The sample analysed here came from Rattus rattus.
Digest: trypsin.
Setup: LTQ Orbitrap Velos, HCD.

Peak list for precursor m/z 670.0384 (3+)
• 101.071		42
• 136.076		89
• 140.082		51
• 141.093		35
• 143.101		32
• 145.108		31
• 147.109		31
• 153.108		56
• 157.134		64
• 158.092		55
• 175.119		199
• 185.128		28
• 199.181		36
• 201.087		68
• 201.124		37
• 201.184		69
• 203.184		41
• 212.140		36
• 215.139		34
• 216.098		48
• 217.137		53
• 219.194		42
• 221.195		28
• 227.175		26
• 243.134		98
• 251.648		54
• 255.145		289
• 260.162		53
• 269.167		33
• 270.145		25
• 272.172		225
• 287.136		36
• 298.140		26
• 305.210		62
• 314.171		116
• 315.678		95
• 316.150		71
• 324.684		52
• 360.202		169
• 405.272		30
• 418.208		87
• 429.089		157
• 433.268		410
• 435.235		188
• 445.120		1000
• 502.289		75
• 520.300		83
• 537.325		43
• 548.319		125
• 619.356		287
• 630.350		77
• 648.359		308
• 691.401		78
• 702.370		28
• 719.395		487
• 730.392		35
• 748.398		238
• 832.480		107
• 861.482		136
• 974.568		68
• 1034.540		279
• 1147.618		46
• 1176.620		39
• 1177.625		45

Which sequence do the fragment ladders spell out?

The 3+ precursor ion, m/z 670.0384, has neutral mass 2007.093 Da.

Start at 19.018 (water plus a proton) and follow the y series from the C-terminus:
y1 175.119: +156.101 = R
y2 272.172: +97.053 = P
y3 435.235: +163.063 = Y
y4 548.319: +113.084 = L/I
y5 619.356: +71.037 = A
y6 748.398: +129.042 = E
y7 861.482: +113.084 = L/I
y8 974.568: +113.086 = L/I
y10 1176.620: +202.052 = a gap consistent with D + S
Last y -> MH+ (whole peptide): 831.48 = a stretch of undetermined residues

b series | from N-terminus | start H+ (1.007):
b1 433.268: +432.261 = Q with the terminal +304.21
b2 520.300: +87.032 = S
b3 648.359: +128.059 = Q
b4 719.395: +71.036 = A
b5 832.480: +113.085 = L/I
b7 1034.540: +202.060 = a gap consistent with A + M, or D + S
b8 1147.618: +113.078 = L/I

Partial sequence: [iTRAQ8plex]-QSQAL<202.060>LLEALYPR. L = Leu or Ile.

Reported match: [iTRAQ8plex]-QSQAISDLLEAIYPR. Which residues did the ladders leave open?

SD weighs 202.059, for the gap of 202.060.
Total: 2007.094 Da calculated, 2007.093 Da from the precursor.

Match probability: 0.99
Assignments:
| m/z | ion |
|---|---|
| 175.119 | y1 +R |
| 272.172 | y2 +P |
| 435.235 | y3 +Y |
| 548.319 | y4 +I |
| 619.356 | y5 +A |
| 748.398 | y6 +E |
| 861.482 | y7 +L |
| 974.568 | y8 +L |
| 1176.620 | y10 +SD |
| 433.268 | b1 +[iTRAQ8plex]-Q |
| 520.300 | b2 +S |
| 648.359 | b3 +Q |
| 719.395 | b4 +A |
| 832.480 | b5 +I |
| 1034.540 | b7 +SD |
| 1147.618 | b8 +L |
| 158.092 | y1-NH3 |
| 255.145 | y2-NH3 |
| 418.208 | y3-NH3 |
| 730.392 | y6-H2O |
| 502.289 | b2-H2O |
| 630.350 | b3-H2O |
| 702.370 | b4-NH3 |
| 405.272 | a1 |
| 691.401 | a4 |
| 157.134 | int(AI-CO) |
| 185.128 | int(AI) |
| 199.181 | int(LL-CO) |
| 201.087 | int(EA) |
| 201.124 | int(IS) |
| 215.139 | int(LE-CO) |
| 216.098 | int(SQ) |
| 227.175 | int(LL) |
| 243.134 | int(LE) |
| 287.136 | int(SQA) |
| 298.140 | int(ISD-H2O) |
| 314.171 | int(LEA) |
| 316.150 | int(ISD) |
| 101.071 | immonium Q |
| 136.076 | immonium Y |
| 305.210 | tag ion |
| 1177.625 | y10 isotope |